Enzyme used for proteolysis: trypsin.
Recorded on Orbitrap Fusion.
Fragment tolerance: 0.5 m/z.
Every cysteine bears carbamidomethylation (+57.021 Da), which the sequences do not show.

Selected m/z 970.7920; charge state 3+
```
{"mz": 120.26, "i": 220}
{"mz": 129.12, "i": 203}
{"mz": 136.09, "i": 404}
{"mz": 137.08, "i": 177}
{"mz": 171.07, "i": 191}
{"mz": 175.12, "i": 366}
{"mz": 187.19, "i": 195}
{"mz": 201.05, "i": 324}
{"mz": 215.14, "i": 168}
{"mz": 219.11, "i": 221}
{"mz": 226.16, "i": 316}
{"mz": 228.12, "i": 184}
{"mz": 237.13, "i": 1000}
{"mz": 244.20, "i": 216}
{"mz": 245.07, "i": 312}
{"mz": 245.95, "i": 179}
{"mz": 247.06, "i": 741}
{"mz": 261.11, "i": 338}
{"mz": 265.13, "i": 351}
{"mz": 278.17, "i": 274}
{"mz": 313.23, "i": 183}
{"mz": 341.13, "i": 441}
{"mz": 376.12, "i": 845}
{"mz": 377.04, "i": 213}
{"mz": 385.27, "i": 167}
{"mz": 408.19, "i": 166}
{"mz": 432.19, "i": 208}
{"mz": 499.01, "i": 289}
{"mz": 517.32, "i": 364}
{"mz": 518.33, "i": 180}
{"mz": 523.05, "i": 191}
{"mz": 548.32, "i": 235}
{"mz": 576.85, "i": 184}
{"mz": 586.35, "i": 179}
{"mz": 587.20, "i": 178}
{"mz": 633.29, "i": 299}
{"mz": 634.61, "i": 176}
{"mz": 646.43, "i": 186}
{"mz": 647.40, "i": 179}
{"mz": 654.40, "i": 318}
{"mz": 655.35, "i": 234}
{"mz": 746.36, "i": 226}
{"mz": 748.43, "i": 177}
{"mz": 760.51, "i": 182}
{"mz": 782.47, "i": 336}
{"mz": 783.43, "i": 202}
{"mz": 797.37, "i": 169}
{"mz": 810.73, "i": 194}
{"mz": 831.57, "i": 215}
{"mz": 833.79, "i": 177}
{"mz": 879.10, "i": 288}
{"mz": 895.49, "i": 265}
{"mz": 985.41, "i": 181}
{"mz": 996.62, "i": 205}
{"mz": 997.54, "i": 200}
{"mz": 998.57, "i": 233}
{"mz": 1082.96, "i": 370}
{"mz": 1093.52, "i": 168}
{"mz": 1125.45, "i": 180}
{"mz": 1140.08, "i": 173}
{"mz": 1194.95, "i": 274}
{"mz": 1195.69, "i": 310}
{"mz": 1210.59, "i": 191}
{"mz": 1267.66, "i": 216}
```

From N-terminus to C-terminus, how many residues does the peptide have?
Residue count: 25.

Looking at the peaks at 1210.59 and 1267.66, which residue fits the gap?
Subtraction gives 57.07, which matches the residue mass of glycine (G) (57.02).

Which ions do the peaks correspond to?
- y1 +R, 175.12
- y5, 517.32
- y6 +H, 654.40
- y7 +Q, 782.47
- y8 +L, 895.49
- y9 +T, 996.62
- y9²⁺, 499.01
- y11 +DV, 1210.59
- y12 +G, 1267.66
- y12²⁺, 634.61
- y21²⁺, 1194.95
- b2 +MD, 247.06
- b3 +E, 376.12
- b4 +F, 523.05
- a2, 219.11
- y10²⁺ or y15³⁺, 548.32
- y14²⁺ or b6, 748.43
- imm(Y), 136.09
- b3 13C, 377.04
- y7 13C, 783.43

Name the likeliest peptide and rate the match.
MDEFPQDYELFDLGDVTLQHGATLR - very high